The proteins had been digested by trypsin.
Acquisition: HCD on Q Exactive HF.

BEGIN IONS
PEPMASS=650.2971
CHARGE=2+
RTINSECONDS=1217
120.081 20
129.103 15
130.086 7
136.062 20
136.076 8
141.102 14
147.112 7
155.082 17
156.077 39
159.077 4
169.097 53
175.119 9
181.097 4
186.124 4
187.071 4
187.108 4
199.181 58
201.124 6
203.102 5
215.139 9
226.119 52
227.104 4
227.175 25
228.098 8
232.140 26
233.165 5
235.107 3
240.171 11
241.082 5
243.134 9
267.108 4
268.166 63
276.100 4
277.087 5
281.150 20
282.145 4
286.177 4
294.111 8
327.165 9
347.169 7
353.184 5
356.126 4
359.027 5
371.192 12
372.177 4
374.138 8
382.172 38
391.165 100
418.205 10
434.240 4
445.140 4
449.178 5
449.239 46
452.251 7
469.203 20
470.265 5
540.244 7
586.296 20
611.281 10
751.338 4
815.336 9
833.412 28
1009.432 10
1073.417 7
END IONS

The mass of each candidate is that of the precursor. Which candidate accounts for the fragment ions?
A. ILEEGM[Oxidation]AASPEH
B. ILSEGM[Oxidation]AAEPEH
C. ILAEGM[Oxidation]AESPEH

A: ILEEGM[Oxidation]AASPEH. Ion matches (b and y): 8 for A, 4 for B and 5 for C.

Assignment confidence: high, 99%
Peak identities:
199.18	a2
156.08	y1
382.17	y3
227.18	b2
469.20	y4
611.28	y6
815.34	y8
327.17	int(AASP)
540.24	y5
1073.42	y10
372.18	int(LEE)
267.11	y2-H2O
751.34	y8-CH4SO
276.10	int(GM[Oxidation]A)